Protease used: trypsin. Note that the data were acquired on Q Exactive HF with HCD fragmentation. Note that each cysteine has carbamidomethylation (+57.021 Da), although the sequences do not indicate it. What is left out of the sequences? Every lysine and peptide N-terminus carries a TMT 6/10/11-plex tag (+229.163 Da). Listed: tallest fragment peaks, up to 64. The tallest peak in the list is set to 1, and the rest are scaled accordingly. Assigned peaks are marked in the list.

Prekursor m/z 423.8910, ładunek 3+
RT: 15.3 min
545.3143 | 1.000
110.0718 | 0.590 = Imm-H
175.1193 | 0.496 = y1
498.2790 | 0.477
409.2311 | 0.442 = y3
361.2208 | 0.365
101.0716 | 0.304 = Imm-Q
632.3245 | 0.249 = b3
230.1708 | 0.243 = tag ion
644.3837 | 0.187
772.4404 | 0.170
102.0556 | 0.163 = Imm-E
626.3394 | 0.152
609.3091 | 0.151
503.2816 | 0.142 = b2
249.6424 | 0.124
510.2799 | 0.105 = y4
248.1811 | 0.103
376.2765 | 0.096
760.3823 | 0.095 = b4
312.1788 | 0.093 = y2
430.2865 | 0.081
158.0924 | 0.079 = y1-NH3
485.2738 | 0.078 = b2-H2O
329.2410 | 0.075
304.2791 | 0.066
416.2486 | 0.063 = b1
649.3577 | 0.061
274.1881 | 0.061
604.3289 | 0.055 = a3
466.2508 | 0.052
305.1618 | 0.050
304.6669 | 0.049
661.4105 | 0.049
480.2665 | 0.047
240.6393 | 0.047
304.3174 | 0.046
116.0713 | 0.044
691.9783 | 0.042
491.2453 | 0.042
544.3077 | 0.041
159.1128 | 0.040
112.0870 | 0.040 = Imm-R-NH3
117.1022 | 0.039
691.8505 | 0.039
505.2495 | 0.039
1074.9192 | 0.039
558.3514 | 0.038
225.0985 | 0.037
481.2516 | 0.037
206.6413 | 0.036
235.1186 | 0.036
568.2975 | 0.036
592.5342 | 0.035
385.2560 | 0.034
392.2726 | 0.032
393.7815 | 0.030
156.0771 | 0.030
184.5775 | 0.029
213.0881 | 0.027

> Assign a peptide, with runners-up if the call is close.
1. WSEQTPHR	99%

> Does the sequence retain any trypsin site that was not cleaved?
Count: 0.